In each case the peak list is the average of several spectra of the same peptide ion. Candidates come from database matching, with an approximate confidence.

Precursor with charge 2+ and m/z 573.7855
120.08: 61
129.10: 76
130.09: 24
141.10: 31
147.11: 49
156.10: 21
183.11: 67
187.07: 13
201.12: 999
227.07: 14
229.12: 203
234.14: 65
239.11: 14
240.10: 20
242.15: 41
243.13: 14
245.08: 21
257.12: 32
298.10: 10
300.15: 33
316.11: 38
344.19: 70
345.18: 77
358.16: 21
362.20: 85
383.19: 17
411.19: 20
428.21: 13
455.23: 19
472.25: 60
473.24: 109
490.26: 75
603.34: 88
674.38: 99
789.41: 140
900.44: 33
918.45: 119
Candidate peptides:
  DLEDALQQSK (prob. 99%)
Mods: none | Molecular formula: C47H79N13O20
Fragment annotation: 147.11 = y1, 234.14 = y2, 362.20 = y3, 490.26 = y4, 603.34 = y5, 674.38 = y6, 789.41 = y7, 918.45 = y8, 229.12 = b2, 358.16 = b3, 129.10 = y1-H2O, 130.09 = y1-NH3, 344.19 = y3-H2O, 345.18 = y3-NH3, 472.25 = y4-H2O, 473.24 = y4-NH3, 900.44 = y8-H2O, 201.12 = a2, 187.07 = int. DA, 227.07 = int. ED-H2O, 242.15 = int. LQ, 243.13 = int. LE, 245.08 = int. ED, 257.12 = int. QQ, 298.10 = int. EDA-H2O, 300.15 = int. DAL, 316.11 = int. EDA, 428.21 = int. DALQ

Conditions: Organism: Homo sapiens. The peptide ions were fragmented by HCD.